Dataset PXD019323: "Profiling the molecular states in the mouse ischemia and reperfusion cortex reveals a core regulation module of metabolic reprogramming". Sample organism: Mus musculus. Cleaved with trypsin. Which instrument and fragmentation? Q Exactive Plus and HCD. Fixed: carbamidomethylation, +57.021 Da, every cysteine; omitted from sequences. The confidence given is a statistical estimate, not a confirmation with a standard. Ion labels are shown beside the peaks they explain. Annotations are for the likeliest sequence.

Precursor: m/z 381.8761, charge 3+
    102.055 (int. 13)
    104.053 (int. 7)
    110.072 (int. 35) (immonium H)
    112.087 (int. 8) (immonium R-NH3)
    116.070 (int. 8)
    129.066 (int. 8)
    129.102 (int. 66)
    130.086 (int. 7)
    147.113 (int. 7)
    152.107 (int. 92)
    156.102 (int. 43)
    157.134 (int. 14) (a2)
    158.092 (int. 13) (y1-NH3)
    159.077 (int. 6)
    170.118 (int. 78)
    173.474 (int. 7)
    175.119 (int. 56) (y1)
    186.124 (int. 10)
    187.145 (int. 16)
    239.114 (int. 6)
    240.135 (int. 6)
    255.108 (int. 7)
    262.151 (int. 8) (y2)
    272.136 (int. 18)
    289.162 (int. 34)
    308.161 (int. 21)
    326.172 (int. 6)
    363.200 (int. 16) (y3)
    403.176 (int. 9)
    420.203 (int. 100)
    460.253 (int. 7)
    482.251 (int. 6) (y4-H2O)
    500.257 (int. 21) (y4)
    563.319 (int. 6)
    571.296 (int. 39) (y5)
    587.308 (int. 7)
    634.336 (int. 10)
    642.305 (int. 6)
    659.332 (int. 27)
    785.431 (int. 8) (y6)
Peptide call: LASSK[hydroxyisobutyryl]AHTSR
Reliability: 0.90
Alternatives: none
Share of listed intensity explained: 26%
Bond coverage: 6 of 9
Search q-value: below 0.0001
Observed mass: 1142.606 Da